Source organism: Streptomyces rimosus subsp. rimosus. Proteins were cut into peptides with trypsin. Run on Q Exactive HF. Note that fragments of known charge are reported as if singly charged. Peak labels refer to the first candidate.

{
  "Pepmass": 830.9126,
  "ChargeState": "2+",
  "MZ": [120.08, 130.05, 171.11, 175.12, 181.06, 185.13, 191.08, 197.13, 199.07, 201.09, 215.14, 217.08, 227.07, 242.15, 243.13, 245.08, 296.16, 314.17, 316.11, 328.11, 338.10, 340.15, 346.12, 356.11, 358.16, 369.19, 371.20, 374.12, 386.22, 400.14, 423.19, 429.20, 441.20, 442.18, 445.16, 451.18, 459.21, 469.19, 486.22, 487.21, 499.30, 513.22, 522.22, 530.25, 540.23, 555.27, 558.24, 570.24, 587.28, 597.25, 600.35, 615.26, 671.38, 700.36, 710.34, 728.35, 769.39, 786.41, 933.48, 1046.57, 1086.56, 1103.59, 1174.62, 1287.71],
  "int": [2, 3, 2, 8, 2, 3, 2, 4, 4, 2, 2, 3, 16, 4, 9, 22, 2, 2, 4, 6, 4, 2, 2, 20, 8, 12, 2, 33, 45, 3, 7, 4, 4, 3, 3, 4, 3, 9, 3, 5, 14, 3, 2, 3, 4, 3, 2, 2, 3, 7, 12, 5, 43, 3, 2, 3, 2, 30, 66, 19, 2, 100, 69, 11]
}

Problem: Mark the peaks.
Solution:
175.12: y1 +R
386.22: y3 +PN
499.30: y4 +L
600.35: y5 +T
671.38: y6 +A
786.41: y7 +D
933.48: y8 +F
1046.57: y9 +L
1103.59: y10 +G
1174.62: y11 +A
1287.71: y12 +L
245.08: b2 +ED
374.12: b3 +E
487.21: b4 +L
558.24: b5 +A
615.26: b6 +G
728.35: b7 +L
369.19: y3-NH3
769.39: y7-NH3
1086.56: y10-NH3
227.07: b2-H2O
356.11: b3-H2O
469.19: b4-H2O
540.23: b5-H2O
597.25: b6-H2O
710.34: b7-H2O
217.08: a2
346.12: a3
459.21: a4
530.25: a5
700.36: a7
171.11: int(GL)
185.13: int(LA)
197.13: int(TL-H2O)
215.14: int(TL)
242.15: int(LAG)
243.13: int(EL)
296.16: int(ELA-H2O)
314.17: int(ELA)
340.15: int(DEL-H2O)
358.16: int(DEL)
371.20: int(ELAG)
429.20: int(DELA)
120.08: immonium F

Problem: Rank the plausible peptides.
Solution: EDELAGLFDATLPNR
Estimated confidence: confident

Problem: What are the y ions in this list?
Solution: y1, y3, y4, y5, y6, y7, y8, y9, y10, y11 and y12.

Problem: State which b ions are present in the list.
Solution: b2, b3, b4, b5, b6 and b7.

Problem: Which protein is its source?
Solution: DNA-directed RNA polymerase subunit beta (rpoB, A0ABY3Z409), residues 966 to 980.

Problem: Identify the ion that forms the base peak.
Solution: m/z 1103.59 is assigned as y10, that is, the last 10 residues (GLFDATLPNR), charge 1+.